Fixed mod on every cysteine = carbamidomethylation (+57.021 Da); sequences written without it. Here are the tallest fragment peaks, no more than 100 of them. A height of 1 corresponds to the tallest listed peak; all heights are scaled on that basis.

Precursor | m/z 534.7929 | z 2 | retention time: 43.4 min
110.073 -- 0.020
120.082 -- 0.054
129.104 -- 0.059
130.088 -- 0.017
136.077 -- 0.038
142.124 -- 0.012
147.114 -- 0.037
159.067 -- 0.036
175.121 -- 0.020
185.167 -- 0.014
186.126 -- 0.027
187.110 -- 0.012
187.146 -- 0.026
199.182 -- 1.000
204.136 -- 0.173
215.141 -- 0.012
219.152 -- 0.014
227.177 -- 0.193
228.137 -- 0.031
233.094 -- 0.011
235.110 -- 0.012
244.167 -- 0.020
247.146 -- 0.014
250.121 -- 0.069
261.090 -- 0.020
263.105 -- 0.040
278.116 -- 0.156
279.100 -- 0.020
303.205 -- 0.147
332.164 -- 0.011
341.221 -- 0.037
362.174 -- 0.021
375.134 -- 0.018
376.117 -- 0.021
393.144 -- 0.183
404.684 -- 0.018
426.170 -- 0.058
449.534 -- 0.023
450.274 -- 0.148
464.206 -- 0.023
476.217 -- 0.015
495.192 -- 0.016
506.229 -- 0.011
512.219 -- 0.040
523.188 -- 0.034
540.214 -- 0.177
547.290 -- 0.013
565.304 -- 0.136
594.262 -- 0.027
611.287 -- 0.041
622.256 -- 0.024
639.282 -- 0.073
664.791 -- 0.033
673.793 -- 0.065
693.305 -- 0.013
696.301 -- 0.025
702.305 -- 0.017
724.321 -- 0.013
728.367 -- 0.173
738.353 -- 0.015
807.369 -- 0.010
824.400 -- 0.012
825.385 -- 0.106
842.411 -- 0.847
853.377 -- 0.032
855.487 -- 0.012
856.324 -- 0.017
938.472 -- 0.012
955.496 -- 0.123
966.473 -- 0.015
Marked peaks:
mz,ion
147.114,y1
204.136,y2
303.205,y3
450.274,y4
565.304,y5
728.367,y6
842.411,y7
955.496,y8
227.177,b2
341.221,b3
129.104,y1-H2O
130.088,y1-NH3
186.126,y2-H2O
187.110,y2-NH3
547.290,y5-H2O
824.400,y7-H2O
825.385,y7-NH3
938.472,y8-NH3
199.182,a2
219.152,internal FV-CO
228.137,internal IN
235.110,internal DF-CO
247.146,internal FV
250.121,internal NY-CO
263.105,internal DF
278.116,internal NY
279.100,internal YD
362.174,internal DFV
393.144,internal NYD
426.170,internal YDF
506.229,internal INYD
540.214,internal NYDF
120.082,imm F
136.077,imm Y
Candidates, best first:
#1 LINYDFVGK	0.99
Theoretical neutral mass: 1067.5651 Da
Error: +5.7 ppm
Matched intensity: 83%
Bond coverage: 8 of 8
Protein's organism: Homo sapiens
Measured neutral mass: 1067.571 Da
Order not shown by the fragments: none

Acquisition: The sample was sourced from Homo sapiens. Tandem mass spectra were obtained by HCD.